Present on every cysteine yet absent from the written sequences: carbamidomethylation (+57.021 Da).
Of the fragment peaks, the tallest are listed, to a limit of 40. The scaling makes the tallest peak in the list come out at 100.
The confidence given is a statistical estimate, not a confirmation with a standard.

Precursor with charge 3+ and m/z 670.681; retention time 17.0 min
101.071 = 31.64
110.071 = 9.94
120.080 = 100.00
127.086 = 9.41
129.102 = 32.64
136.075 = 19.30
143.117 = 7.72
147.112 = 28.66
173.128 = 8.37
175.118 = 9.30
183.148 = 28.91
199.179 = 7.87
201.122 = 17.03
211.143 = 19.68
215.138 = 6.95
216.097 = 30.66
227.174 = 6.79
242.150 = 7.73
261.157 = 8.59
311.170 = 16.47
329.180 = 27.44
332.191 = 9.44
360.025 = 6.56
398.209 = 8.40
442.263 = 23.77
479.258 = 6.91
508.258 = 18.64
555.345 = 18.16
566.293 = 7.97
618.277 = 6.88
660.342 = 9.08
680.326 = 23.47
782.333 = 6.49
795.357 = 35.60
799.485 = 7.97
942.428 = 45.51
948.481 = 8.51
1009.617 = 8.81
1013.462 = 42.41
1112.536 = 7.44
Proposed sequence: LSQLIQSQVAFDNSFGQK, 0.99
Modified residues: none
Formula: C89H140N24O29
Theoretical neutral mass: 2009.0218 Da
Matched intensity: 73%
Cleavages seen: 13 of 17
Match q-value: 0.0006
Species: Dictyostelium discoideum
Observed mass: 2009.021 Da
Order taken from the database: L1-S2, Q6-Q8, G16-Q17
Fragment ions: imm. F = 120.08 | y8 = 942.43 | y9 = 1013.46 | y7 = 795.36 | y1-H2O = 129.10 | imm. Q = 101.07 | internal SQ = 216.10 | y1 = 147.11 | b3 = 329.18 | b4 = 442.26 | y6 = 680.33 | b5 = 555.35 | b2 = 201.12 | b3-H2O = 311.17 | y3 = 332.19 | a2 = 173.13 | y5 = 566.29 | internal LI-CO = 199.18 | internal QL = 242.15 | y10 = 1112.54 | y4 = 479.26 | internal LI = 227.17

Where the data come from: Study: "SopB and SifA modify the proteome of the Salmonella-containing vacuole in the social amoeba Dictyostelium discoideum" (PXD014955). The study's record names Dictyostelium discoideum and Salmonella enterica subsp. enterica serovar Typhimurium str. 14028S. The sample: fraction: gel slice 2. Proteins were cut into peptides with trypsin. Instrument and fragmentation method: Q Exactive, HCD.